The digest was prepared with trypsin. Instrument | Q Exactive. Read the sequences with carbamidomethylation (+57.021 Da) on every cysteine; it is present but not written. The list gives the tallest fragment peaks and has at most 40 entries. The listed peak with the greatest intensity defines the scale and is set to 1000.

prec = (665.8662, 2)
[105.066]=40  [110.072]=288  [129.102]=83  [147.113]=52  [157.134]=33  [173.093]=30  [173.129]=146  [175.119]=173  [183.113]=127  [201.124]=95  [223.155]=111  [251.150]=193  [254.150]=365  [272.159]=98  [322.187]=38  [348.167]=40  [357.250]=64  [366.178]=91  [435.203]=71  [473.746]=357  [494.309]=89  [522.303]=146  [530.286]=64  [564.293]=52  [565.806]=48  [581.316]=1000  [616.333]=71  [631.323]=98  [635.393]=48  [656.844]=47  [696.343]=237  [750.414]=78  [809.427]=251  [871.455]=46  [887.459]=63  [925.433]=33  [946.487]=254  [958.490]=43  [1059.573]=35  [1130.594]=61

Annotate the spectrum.
110.072  imm H
173.093  TA internal
173.129  a2
175.119  y1
183.113  b2-H2O
201.124  b2
223.155  IH-CO internal
251.150  IH internal
254.150  b3-H2O
272.159  b3
322.187  AIH internal
366.178  HID internal
473.746  y8++
494.309  a5
522.303  b5
530.286  y9++
564.293  y5-NH3
565.806  y10++
581.316  y5
616.333  y11++
635.393  b6
696.343  y6
750.414  b7
809.427  y7
946.487  y8
1059.573  y9

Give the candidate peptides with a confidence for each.
VTAIHIDPATHR
Confidence: 99%

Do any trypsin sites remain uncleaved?
Missed cleavages: none.

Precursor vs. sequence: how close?
Calculation gives m/z 665.8649, hence an error of +1.9 ppm.